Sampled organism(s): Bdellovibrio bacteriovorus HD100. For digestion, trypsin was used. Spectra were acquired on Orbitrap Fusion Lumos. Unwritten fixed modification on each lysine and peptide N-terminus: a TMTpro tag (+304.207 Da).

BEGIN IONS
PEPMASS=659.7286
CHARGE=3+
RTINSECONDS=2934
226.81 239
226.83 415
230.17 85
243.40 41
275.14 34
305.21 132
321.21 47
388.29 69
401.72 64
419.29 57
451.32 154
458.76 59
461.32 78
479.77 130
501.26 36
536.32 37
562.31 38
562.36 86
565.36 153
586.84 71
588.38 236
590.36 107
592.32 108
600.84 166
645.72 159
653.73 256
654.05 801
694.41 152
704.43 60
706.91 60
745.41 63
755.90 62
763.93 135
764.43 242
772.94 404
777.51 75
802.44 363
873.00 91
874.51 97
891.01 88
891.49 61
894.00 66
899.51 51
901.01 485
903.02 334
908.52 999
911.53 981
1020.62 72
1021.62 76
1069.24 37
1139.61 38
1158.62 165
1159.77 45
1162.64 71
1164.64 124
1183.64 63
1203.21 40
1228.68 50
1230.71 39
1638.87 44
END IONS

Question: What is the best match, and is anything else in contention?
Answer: {"REPDRIEIVNK": 0.99}

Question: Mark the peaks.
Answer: intact tag at 305.21, b4(2+) at 401.72, y1 at 451.32, b1 at 461.32, b5(2+) at 479.77, b6(2+) at 536.32, a2 at 562.36, y2 at 565.36, y7(2+) at 588.38, b2 at 590.36, b7-NH3(2+) at 592.32, b7(2+) at 600.84, p-H2O(3+) at 653.73, p-NH3(3+) at 654.05, y9(2+) at 694.41, b9(2+) at 706.91, b10(2+) at 763.93, y4 at 777.51, b4 at 802.44, b7-NH3 at 1183.64

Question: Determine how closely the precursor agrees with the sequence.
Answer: The error is -1.2 ppm, given a calculated m/z of 659.7294.